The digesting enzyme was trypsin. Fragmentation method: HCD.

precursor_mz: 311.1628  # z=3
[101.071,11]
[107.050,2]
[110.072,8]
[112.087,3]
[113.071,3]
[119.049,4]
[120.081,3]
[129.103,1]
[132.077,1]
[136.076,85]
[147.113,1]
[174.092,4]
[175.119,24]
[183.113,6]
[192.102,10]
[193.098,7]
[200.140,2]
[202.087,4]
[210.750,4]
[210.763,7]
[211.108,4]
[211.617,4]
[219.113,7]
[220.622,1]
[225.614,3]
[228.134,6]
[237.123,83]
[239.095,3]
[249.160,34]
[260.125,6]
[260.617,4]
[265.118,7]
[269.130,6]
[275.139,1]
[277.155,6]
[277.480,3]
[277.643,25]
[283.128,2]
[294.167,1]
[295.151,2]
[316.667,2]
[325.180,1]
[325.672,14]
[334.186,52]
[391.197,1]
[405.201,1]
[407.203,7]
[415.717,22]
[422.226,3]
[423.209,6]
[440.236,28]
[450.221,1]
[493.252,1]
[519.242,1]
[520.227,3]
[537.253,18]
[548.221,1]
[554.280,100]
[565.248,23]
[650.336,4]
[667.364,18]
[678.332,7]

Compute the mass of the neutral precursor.
By the relation M = (m/z − 1.00728) × 3, M is 930.467 Da.

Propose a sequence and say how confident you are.
TYLNQHR (99%)

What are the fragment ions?
175.119 = y1 | 440.236 = y3 | 220.622 = y3²⁺ | 554.280 = y4 | 277.643 = y4²⁺ | 667.364 = y5 | 334.186 = y5²⁺ | 415.717 = y6²⁺ | 277.480 = y6³⁺ | 265.118 = b2 | 294.167 = y2-H2O | 295.151 = y2-NH3 | 422.226 = y3-H2O | 423.209 = y3-NH3 | 537.253 = y4-NH3 | 269.130 = y4-NH3²⁺ | 650.336 = y5-NH3 | 325.672 = y5-NH3²⁺ | 407.203 = y6-NH3²⁺ | 237.123 = a2 | 200.140 = int. LN-CO | 228.134 = int. LN | 249.160 = int. YL-CO | 277.155 = int. YL | 391.197 = int. YLN | 493.252 = int. LNQH | 101.071 = Imm-Q | 110.072 = Imm-H | 112.087 = Imm-R-NH3 | 136.076 = Imm-Y